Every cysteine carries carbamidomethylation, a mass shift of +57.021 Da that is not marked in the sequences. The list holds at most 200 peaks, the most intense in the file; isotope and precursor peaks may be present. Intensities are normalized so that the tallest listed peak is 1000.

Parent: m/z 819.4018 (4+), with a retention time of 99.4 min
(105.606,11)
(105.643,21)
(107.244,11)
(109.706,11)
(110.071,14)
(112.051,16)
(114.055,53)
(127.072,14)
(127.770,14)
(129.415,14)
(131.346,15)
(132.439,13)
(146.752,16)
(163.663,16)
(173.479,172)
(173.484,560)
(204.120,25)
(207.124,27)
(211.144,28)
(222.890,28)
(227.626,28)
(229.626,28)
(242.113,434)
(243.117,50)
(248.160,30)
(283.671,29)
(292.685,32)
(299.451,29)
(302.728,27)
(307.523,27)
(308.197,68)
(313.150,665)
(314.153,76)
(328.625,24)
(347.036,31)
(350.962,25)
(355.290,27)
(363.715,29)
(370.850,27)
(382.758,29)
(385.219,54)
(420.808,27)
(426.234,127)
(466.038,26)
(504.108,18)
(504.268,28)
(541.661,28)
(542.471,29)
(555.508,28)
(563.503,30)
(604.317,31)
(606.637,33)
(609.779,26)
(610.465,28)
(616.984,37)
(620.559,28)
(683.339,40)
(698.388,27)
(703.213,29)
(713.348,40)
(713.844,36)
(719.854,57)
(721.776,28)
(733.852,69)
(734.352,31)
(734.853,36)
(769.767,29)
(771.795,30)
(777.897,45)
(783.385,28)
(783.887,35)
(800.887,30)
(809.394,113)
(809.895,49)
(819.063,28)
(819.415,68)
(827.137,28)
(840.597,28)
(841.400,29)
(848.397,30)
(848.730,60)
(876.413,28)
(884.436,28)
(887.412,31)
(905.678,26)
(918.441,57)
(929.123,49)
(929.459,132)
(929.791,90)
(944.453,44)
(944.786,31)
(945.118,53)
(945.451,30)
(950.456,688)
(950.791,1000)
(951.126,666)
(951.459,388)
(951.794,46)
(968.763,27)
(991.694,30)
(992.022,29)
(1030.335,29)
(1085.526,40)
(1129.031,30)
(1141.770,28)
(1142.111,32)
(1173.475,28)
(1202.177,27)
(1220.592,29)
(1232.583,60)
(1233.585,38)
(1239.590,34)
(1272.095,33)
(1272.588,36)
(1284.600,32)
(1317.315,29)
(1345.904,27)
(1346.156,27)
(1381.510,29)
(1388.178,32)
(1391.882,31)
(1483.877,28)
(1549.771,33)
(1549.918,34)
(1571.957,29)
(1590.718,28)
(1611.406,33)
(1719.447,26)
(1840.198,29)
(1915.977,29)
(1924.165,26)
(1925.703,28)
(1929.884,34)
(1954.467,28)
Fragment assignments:
* 248.160 = y2
* 385.219 = y3
* 1284.600 = y11
* 809.394 = y14++
* 950.456 = y25+++
* 114.055 = b1
* 242.113 = b2
* 313.150 = b3
* 426.234 = b4
* 504.268 = y4-H2O
* 800.887 = y14-NH3++
* 308.197 = internal-LPP
* 683.339 = internal-PPLPYD
* 110.071 = imm(H)
* 243.117 = b2 isotope
* 314.153 = b3 isotope
* 809.895 = y14++ isotope
* 950.791 = y25+++ isotope
* 951.126 = y25+++ 2nd isotope
* 951.459 = y25+++ 3rd isotope
Best match: [Acetyl]-AQALPPLPYDYGSLEPHVDATTM[Oxidation]NIHHTK
P(correct): 0.90
Backbone bonds with an ion: 8 of 28
Protein match: Superoxide dismutase [Mn], mitochondrial (SODA, Q42684)
Protein's organism: Chlamydomonas reinhardtii
Observed mass: 3273.578 Da
Stretches of unproven order: P5-E15, P16-V18, D19-H26, T28-K29

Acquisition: The sample material stems from Chlamydomonas reinhardtii. Sample details: material: soluble secretome of mating gametes; extract: SDS-PAGE gel slice, tryptic digest. Enzyme used for proteolysis: trypsin. Instrument: Orbitrap Fusion; fragmentation: HCD.